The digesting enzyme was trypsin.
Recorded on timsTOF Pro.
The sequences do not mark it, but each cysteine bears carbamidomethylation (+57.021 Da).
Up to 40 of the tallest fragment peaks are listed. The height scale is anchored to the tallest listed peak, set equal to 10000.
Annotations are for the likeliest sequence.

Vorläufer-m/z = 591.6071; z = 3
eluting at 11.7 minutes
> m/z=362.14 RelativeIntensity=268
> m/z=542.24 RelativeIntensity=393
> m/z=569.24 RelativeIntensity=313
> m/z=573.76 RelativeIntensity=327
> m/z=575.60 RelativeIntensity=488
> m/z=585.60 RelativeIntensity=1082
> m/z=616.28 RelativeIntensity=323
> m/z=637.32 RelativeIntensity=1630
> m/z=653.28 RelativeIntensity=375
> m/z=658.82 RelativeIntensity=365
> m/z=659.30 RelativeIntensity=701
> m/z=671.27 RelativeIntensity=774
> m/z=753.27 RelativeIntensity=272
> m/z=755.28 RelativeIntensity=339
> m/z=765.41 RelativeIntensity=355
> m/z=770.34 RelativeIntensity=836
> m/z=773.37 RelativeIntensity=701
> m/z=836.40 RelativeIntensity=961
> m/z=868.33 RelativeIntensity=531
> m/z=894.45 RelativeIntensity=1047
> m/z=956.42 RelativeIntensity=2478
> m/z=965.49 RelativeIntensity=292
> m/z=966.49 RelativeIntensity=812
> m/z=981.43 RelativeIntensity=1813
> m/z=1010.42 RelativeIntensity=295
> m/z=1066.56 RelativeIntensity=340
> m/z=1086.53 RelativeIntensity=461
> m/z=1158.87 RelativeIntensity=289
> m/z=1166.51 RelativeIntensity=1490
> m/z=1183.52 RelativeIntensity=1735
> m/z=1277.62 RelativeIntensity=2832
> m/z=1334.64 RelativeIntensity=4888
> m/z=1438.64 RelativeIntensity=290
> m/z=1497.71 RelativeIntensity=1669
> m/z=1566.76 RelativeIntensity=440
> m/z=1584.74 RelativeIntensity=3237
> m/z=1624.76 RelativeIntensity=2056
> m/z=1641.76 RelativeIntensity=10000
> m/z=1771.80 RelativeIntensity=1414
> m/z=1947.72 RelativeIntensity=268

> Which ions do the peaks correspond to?
y5 637.32, y6 +K 765.41, y7 +E 894.45, y8 +A 965.49, y9 +T 1066.56, y11 +PN 1277.62, y12 +G 1334.64, y13 +Y 1497.71, y14 +S 1584.74, y15 +G 1641.76, y12-H2O^2+ 658.82, y12-NH3^2+ 659.30, y14-H2O 1566.76, y15-NH3 1624.76, precursor-H2O^3+ 585.60

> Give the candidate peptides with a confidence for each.
1. MGSYGPNTAEKPTYEK | 99%

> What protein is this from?
Rho GDP-dissociation inhibitor (PDIGIT_LOCUS1896, A0A9W4U5P2), residues 168 to 183.

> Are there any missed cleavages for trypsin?
Missed sites: 0.